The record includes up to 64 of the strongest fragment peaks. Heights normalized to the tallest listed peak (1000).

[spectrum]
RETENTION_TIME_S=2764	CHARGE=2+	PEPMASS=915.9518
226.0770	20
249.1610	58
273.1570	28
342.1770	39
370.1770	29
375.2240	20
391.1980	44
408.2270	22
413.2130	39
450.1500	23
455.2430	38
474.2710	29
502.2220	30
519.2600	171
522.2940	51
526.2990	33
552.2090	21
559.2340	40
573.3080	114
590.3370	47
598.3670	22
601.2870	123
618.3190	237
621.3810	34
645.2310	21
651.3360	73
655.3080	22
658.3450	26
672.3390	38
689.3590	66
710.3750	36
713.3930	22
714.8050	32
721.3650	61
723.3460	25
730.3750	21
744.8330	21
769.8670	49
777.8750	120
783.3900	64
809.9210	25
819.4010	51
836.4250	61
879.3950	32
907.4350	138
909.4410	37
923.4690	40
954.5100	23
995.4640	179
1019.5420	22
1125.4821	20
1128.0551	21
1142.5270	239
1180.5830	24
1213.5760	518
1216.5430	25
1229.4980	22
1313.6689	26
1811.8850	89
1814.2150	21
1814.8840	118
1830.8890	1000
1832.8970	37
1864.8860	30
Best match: YINQVAFSGAEEFLDK
Chance of being right: 99%
Close rivals: none close
Elemental formula: C84H123N19O27
Calculated monoisotopic mass: 1829.8836 Da
Precursor error: +3.0 ppm
Intensity explained: 70%
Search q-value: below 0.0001
Precursor neutral mass: 1829.889 Da
Order taken from the database: Y1-I2, G9-E11, L14-K16
Fragment assignments:
- a2+, 249.1610
- internal NQV, 342.1770
- y3+, 375.2240
- b3+, 391.1980
- internal NQVA, 413.2130
- b4-NH3+, 502.2220
- b4+, 519.2600
- y4+, 522.2940
- b5-NH3+, 601.2870
- b5+, 618.3190
- y5+, 651.3360
- b6-NH3+, 672.3390
- b6+, 689.3590
- y14++, 777.8750
- b7-NH3+, 819.4010
- b7+, 836.4250
- prec-NH3++, 907.4350
- b8+, 923.4690
- y9+, 995.4640
- y10+, 1142.5270
- b11+, 1180.5830
- y11+, 1213.5760
- prec+, 1830.8890

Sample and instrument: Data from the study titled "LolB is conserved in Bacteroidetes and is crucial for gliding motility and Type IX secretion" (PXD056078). Sample: Flavobacterium johnsoniae. Protein digestion was performed with trypsin. Instrument | timsTOF Pro.